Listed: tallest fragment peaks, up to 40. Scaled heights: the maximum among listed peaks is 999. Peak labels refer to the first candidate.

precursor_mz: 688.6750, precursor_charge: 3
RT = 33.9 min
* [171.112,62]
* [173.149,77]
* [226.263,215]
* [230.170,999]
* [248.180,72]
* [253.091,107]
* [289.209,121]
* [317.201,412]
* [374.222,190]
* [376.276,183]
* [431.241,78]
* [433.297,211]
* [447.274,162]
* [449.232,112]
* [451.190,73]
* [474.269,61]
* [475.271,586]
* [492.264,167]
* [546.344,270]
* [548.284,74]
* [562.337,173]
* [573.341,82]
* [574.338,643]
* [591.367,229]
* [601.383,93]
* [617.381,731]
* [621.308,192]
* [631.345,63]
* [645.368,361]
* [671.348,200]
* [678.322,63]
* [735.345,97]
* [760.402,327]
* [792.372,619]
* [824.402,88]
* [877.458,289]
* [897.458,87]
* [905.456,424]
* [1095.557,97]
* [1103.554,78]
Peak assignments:
* 376.276 = y1+ +K(+229.16)
* 433.297 = y2+ +G
* 562.337 = y3+ +E
* 824.402 = y5+ +DM(+15.99)
* 492.264 = b2+ +(+229.16)-FD
* 621.308 = b3+ +E
* 735.345 = b4+ +N
* 792.372 = b5+ +G
* 905.456 = b6+ +L
* 1103.554 = b8+ +PT
* 678.322 = b10++ +HD
* 760.402 = y5-CH4SO+
* 897.458 = y6-CH4SO+
* 1095.557 = y8-CH4SO+
* 877.458 = a6+
* 451.190 = PTHD internal
* 230.170 = intact tag
Possible sequences:
1. (+229.16)-FDENGLPTHDM(+15.99)EGK(+229.16) | 99%
Mass error: -0.2 ppm | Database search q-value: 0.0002 | From protein: Cysteine--tRNA ligase, cytoplasmic (CARS1, P49589) | Protein positions: 701-714 | Order not shown by the fragments: F1-D2, P7-T8

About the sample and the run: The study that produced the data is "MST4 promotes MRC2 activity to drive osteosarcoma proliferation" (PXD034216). The biological source of the sample is Homo sapiens. The sample: strain: SaOS-2; material: osteosarcoma cells; tmt mix: MST4 overexpression and empty vector control, three replicates each. Peptides were generated by digestion with trypsin. Note that the data were acquired on Orbitrap Fusion with HCD fragmentation.